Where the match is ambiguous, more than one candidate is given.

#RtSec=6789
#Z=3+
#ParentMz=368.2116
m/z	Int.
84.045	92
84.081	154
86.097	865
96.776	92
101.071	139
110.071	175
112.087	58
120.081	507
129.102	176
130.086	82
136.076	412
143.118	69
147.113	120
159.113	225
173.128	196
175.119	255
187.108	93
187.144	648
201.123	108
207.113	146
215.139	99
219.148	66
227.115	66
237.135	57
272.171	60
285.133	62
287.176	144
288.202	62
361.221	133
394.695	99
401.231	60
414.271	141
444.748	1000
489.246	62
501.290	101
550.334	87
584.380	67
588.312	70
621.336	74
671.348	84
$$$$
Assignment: TLSIDELRR, 0.99
Modified residues: none
Chemical formula: C46H83N15O16
Share of listed intensity explained: 51%
Bonds covered: 5 of 8
Precursor neutral mass: 1101.613 Da
Stretches of unproven order: I4-D5, E6-R8
Ions assigned: Imm-E-18 at 84.05, Imm-L/I at 86.10, Imm-R-17 at 112.09, int. LS-28 at 173.13, y1 at 175.12, a2 at 187.14, int. LS at 201.12, b2 at 215.14, y4^2 at 287.18, y6^2 at 401.23, y7^2 at 444.75, y8^2 at 501.29, y5-17 at 671.35

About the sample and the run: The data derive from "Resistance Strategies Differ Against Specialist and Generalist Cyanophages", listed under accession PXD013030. The sample: organism: Synechococcus; treatment: cyanophage infection. The sample was digested using trypsin. Peptides were fragmented with HCD and the spectra were recorded on Q Exactive.